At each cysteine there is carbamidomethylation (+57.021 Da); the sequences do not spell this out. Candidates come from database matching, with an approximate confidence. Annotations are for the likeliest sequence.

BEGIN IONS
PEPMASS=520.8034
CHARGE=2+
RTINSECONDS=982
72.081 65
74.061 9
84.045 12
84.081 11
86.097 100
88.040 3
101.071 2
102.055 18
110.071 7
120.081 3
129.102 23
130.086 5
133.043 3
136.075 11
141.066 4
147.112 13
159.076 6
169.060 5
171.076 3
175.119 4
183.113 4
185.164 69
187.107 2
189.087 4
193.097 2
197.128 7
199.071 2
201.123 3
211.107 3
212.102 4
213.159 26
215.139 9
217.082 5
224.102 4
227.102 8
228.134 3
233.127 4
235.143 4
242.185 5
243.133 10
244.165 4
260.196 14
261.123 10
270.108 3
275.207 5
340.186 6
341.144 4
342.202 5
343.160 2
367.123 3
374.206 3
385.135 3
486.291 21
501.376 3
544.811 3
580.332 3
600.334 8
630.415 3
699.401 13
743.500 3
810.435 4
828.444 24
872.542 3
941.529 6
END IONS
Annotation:
- Imm-V, 72.08
- Imm-E-H2O, 84.05
- Imm-K-NH3, 84.08
- Imm-L/I, 86.10
- Imm-E, 102.06
- y1-H2O, 129.10
- y1-NH3, 130.09
- y1, 147.11
- a2, 185.16
- internal NP, 212.10
- b2, 213.16
- internal LE-CO, 215.14
- internal PE, 227.10
- y2-H2O, 242.19
- internal LE, 243.13
- y2, 260.20
- internal PEL, 340.19
- internal NPE, 341.14
- b3, 342.20
- internal EVN, 343.16
- y4, 486.29
- y5, 600.33
- y6, 699.40
- y7-H2O, 810.44
- y7, 828.44
- y8, 941.53
Putative peptide: VLEVNPELK - 99%
Explained intensity: 75%; Protein match: 4-hydroxy-3-methylbut-2-enyl diphosphate reductase (ispH, L7VNY7); Location: 620-628; Observed mass: 1039.592 Da; Residues whose order the peaks leave open: P6-E7

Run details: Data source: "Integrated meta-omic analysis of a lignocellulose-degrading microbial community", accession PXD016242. Sample details: organism: SEM1b microbial consortium (Ruminiclostridium thermocellum, Coprothermobacter proteolyticus, Methanothermobacter thermautotrophicus and others); material: cells from culture; medium: spruce cellulose medium; time: 18 h. Proteins were cut into peptides with trypsin. Note that the data were acquired on Q Exactive with HCD fragmentation.